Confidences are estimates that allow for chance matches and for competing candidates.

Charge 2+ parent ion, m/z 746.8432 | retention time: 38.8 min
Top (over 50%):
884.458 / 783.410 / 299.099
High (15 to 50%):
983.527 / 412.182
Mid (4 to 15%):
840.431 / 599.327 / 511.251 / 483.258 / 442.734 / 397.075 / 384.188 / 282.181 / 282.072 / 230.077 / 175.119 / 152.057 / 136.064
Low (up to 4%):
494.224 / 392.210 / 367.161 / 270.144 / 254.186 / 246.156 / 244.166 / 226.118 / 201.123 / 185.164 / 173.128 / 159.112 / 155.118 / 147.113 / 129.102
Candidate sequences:
#1 NDS[+79.9663]LVTPSPQQAR | 99%
Modifications: phosphorylation on S3
Formula: C58H98N19O25P
Calculated mass: 1491.6719 Da
Error: -0.0 ppm
Matched intensity: 86%
Bonds covered: 8 of 12
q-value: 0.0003
From protein: Isoform 2 of Mitochondrial fission factor (MFF, Q9GZY8-2)
Position in protein: 144-156
Species: Homo sapiens
Neutral mass: 1491.672 Da
Residues the ladder does not order: N1-D2, P7-S8, P9-Q11
Assignments: 175.119 y1 | 246.156 y2 | 599.327 y5 | 783.410 y7 | 392.210 y7++ | 884.458 y8 | 442.734 y8++ | 983.527 y9 | 230.077 b2 | 397.075 b3 | 483.258 y9-H2O++ | 299.099 b3-H3PO4 | 412.182 b4-H3PO4 | 511.251 b5-H3PO4 | 173.128 internal VT-CO | 201.123 internal VT | 226.118 internal PQ

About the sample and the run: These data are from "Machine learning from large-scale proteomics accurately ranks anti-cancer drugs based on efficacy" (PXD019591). Species: Homo sapiens. Conditions of this sample: material: cancer cell line. Peptides were produced with trypsin as the protease. Run on Q Exactive Plus.